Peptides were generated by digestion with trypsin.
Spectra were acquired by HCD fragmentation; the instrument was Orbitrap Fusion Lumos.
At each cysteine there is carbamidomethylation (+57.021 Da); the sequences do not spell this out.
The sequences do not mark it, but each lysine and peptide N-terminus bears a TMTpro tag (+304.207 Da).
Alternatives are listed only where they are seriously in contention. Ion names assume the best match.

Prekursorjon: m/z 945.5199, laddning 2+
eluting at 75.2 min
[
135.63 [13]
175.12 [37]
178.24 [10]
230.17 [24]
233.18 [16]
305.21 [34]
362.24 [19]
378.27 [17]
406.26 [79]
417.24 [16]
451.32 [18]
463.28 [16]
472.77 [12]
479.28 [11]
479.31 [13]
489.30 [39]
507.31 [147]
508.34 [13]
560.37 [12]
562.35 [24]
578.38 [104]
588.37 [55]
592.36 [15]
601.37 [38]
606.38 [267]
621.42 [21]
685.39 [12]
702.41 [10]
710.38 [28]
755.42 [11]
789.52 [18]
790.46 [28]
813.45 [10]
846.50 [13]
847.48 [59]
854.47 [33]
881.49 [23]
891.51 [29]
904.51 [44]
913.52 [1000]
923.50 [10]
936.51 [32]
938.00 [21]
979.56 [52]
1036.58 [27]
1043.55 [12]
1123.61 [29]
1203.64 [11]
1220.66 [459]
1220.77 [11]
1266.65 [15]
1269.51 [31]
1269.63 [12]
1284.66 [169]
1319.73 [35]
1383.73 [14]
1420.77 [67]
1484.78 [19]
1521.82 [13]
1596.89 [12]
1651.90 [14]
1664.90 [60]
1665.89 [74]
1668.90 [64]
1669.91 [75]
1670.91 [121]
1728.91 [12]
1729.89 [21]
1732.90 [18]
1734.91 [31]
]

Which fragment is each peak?
175.12 (y1); 417.24 (y3); 601.37 (y5); 702.41 (y6); 1043.55 (y9); 1284.66 (y12); 1383.73 (y13); 1484.78 (y14); 406.26 (b1); 507.31 (b2); 606.38 (b3); 790.46 (b5); 847.48 (b6); 685.39 (y6-NH3); 979.56 (y9-CH4SO); 1036.58 (y10-CH4SO); 1123.61 (y11-CH4SO); 1220.66 (y12-CH4SO); 1266.65 (y12-H2O); 1319.73 (y13-CH4SO); 1420.77 (y14-CH4SO); 489.30 (b2-H2O); 588.37 (b3-H2O); 378.27 (a1); 479.31 (a2); 578.38 (a3); 913.52 (parent-CH4SO 2+); 936.51 (parent-H2O 2+); 305.21 (whole tag)

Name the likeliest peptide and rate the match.
TTVPSGPPM[+15.9949]TAILER
Estimated probability: 99%

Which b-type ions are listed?
b1, b2, b3, b5 and b6.